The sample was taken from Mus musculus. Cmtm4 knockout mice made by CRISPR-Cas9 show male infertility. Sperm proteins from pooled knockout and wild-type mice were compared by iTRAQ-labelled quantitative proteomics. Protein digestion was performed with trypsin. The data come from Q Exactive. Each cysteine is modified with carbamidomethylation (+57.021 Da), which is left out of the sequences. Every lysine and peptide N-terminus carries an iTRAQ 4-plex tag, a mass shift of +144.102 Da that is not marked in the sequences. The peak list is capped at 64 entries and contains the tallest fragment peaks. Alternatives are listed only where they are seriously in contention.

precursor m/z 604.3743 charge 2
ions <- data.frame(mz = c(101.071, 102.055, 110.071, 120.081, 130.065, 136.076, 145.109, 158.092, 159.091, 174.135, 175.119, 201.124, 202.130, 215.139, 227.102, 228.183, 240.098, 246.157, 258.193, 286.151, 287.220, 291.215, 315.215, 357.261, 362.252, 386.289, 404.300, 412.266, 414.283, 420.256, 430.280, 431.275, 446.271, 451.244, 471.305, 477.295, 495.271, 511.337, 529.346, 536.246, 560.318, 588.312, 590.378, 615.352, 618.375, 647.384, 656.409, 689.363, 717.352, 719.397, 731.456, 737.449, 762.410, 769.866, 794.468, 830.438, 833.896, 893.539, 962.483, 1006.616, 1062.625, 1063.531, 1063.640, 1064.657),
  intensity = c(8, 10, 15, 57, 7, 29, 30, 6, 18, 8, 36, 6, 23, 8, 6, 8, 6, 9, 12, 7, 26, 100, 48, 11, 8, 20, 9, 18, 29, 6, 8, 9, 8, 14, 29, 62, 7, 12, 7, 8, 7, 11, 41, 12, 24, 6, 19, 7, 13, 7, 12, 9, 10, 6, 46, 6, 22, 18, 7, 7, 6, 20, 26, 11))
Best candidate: GLVGFLWK
Confidence: confident
Could also be: n/a
PTMs: only the fixed ones
Chemical formula: C55[13C]6H94N12[15N]2O11
Monoisotopic mass: 1206.7368 Da
Precursor error: -2.3 ppm
Bond coverage: 7 of 7
From protein: Nidogen-1 (Nid1, P10493)
Protein positions: 224-231
Organism: Mus musculus
Fragment matches:
291.215 → y1+
477.295 → y2+
590.378 → y3+
737.449 → y4+
794.468 → y5+
893.539 → y6+
1006.616 → y7+
202.130 → b1+
315.215 → b2+
414.283 → b3+
471.305 → b4+
618.375 → b5+
731.456 → b6+
174.135 → a1+
287.220 → a2+
386.289 → a3+
120.081 → imm. F
159.091 → imm. W
145.109 → whole tag